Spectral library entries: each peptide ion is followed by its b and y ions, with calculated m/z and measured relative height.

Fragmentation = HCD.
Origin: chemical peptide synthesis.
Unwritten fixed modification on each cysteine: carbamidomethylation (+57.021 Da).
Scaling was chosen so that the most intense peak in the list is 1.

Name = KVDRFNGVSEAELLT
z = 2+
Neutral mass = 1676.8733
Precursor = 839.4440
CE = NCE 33
120.066   0.037 "y1"
233.150   0.150 "y2"
343.198   0.026 "b3"
409.219   0.029 "b7 2+"
458.754   0.083 "b8 2+"
499.299   0.050 "b4"
502.270   0.107 "b9 2+"
566.791   0.340 "b10 2+"
602.309   0.660 "b11 2+"
646.367   0.037 "b5"
666.831   1.000 "b12 2+"
723.373   0.368 "b13 2+"
760.410   0.101 "b6"
779.915   0.070 "b14 2+"
817.432   0.079 "b7"
916.500   0.296 "b8"
1003.532   0.064 "b9"
1132.575   0.179 "b10"
1203.612   0.086 "b11"
1332.654   0.312 "b12"
1445.738   0.045 "b13"

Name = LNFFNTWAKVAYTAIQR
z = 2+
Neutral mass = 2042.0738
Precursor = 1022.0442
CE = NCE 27
175.119   0.134 "y1"
228.134   0.196 "b2"
375.203   0.149 "b3"
588.346   0.157 "y5"
636.314   0.147 "b5"
751.410   0.253 "y6"
822.447   0.508 "y7"
834.946   0.150 "y14 2+"
908.481   0.424 "y15 2+"
921.515   0.426 "y8"
965.502   1.000 "y16 2+"
1049.610   0.426 "y9"
1120.647   0.550 "y10"
1221.641   0.122 "b10"
1306.727   0.363 "y11"
1407.774   0.227 "y12"
1521.817   0.225 "y13"

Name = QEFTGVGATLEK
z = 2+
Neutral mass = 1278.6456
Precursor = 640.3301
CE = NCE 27
147.113   0.109 "y1"
258.108   0.345 "b2"
276.155   0.118 "y2"
359.211   0.010 "y7 2+"
389.239   0.082 "y3"
405.177   0.127 "b3"
438.245   0.048 "y9 2+"
490.287   0.139 "y4"
506.225   0.023 "b4"
511.779   0.046 "y10 2+"
561.324   0.085 "y5"
563.246   0.012 "b5"
618.346   1.000 "y6"
662.314   0.021 "b6"
717.414   0.189 "y7"
774.436   0.715 "y8"
790.373   0.003 "b8"
875.483   0.443 "y9"
891.421   0.007 "b9"
1022.552   0.466 "y10"
1133.547   0.017 "b11"
1151.594   0.047 "y11"